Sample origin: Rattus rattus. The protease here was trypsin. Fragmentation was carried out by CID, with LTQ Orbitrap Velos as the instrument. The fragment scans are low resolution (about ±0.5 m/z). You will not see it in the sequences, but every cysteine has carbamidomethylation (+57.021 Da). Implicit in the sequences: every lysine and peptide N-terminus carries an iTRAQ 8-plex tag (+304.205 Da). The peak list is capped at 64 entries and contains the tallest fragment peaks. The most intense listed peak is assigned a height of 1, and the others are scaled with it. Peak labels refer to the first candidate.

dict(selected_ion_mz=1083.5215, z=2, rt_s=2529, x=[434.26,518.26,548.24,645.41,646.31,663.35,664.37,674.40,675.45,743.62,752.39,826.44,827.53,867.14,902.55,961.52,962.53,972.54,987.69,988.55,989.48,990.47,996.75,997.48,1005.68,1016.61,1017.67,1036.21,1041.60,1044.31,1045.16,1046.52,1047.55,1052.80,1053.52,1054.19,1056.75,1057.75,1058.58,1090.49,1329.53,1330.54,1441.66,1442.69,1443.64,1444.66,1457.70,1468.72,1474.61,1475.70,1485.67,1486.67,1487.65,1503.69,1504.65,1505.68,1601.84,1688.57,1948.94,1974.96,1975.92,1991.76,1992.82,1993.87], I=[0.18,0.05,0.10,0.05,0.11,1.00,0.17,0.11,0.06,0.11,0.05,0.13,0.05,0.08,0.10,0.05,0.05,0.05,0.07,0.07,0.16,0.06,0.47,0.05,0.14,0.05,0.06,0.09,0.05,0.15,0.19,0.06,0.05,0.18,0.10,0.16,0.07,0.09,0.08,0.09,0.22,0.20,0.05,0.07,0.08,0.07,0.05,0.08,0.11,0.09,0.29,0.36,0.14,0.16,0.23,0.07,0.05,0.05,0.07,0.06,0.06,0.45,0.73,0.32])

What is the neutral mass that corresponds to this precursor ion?
Evaluating 2 × (m/z − 1.00728) gives 2165.028 Da.

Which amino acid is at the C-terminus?
Arginine (R).

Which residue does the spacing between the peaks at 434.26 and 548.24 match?
A difference of 113.98 is observed; it matches asparagine (N), residue mass 114.04.

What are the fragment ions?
{"1503.69": "y12", "752.39": "y12++", "867.14": "y14++", "434.26": "b1", "548.24": "b2", "663.35": "b3", "826.44": "b4", "989.48": "b5", "1090.49": "b6", "1474.61": "b10", "1991.76": "b14", "996.75": "b14++", "674.40": "y5-H2O", "1485.67": "y12-H2O", "1486.67": "y12-NH3", "1601.84": "y13-NH3", "645.41": "b3-H2O", "646.31": "b3-NH3", "972.54": "b5-NH3", "1457.70": "b10-NH3", "1974.96": "b14-NH3", "664.37": "b3 13C", "827.53": "b4 13C", "990.47": "b5 13C", "1475.70": "b10 13C", "1487.65": "y12-NH3 13C", "1975.92": "b14-NH3 13C"}

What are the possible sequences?
ENDYYTPTGEFRVDR [0.99]